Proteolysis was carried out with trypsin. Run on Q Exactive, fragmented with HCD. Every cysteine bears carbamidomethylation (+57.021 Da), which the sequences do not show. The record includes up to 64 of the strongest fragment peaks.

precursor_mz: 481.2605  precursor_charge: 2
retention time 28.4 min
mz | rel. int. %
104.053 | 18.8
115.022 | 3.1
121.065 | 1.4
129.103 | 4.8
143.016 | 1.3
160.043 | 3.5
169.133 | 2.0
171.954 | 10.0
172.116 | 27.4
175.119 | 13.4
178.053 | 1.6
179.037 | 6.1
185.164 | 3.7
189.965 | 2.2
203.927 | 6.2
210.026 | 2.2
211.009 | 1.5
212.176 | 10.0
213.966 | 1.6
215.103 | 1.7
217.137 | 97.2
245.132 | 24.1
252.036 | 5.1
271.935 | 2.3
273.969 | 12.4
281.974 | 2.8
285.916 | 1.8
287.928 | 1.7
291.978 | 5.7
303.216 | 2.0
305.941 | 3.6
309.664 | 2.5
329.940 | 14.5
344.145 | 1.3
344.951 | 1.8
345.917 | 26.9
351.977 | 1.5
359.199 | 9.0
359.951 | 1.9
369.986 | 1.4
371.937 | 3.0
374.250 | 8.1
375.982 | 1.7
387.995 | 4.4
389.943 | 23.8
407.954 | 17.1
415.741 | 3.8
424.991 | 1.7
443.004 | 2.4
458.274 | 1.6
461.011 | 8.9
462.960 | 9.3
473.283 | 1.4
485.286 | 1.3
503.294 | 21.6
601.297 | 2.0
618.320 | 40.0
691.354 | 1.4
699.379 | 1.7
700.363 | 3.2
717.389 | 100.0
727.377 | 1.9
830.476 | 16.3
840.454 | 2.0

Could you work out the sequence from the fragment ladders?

The uncharged mass of the precursor at m/z 481.2605 (2+) is 960.506 Da.

y ladder from the C-terminus, baseline water + proton = 19.018:
y1 175.119: +156.101 = R
y2 303.216: +128.097 = K
y3 374.250: +71.034 = A
y4 503.294: +129.044 = E
y5 618.320: +115.026 = D
y6 717.389: +99.069 = V
y7 830.476: +113.087 = L/I
End of the y ladder to MH+: 131.04 = M

The spectrum matches MIVDEAKR, whose calculated mass is 960.506 Da. The masses do not tell L from I, so that choice is not read from the ladders.

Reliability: almost certain, 99%
Fragment assignments: 175.119 (y1+); 303.216 (y2+); 374.250 (y3+); 503.294 (y4+); 618.320 (y5+); 309.664 (y5++); 717.389 (y6+); 359.199 (y6++); 830.476 (y7+); 415.741 (y7++); 245.132 (b2+); 485.286 (y4-H2O+); 601.297 (y5-NH3+); 699.379 (y6-H2O+); 700.363 (y6-NH3+); 217.137 (a2+); 215.103 (int(VD)); 344.145 (int(VDE)); 104.053 (M immonium)